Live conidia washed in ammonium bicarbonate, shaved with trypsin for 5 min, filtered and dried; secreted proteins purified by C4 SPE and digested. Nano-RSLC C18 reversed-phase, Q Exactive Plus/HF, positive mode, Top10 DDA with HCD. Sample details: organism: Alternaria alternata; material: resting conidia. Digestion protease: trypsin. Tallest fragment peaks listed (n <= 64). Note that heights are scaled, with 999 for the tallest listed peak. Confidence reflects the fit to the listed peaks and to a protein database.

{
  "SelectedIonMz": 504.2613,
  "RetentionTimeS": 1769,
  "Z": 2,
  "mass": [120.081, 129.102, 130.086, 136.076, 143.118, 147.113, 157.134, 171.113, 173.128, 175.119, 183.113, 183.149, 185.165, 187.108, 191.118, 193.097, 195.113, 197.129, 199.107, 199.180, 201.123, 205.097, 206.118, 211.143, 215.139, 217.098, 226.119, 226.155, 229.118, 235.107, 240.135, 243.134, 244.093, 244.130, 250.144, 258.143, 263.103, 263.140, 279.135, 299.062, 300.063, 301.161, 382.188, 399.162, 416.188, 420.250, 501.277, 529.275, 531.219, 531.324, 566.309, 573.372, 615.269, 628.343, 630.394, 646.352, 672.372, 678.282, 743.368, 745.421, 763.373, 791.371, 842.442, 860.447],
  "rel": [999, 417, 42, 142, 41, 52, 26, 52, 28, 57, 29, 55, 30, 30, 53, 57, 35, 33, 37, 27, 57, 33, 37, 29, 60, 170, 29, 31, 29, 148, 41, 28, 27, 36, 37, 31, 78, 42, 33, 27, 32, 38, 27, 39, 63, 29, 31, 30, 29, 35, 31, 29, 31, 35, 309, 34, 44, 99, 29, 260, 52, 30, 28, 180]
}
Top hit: FDDGSRIVV
Confidence in the match: 0.99
Alternatives: none
PTMs: none | Molecular formula: C44H70N12O15 | Calculated monoisotopic mass: 1006.5084 Da | Matched intensity: 48% | Bond coverage: 6 of 8 | Measured neutral mass: 1006.508 Da | Order not fixed by the main ion series: S5-R6
Assignments: 120.081 [imm F]; 630.394 [y6]; 745.421 [y7]; 860.447 [y8]; 235.107 [a2]; 678.282 [b6]; 263.103 [b2]; 416.188 [int DGSR]; 763.373 [a7]; 301.161 [int GSR]; 791.371 [b7]; 573.372 [y5]; 842.442 [y8-H2O]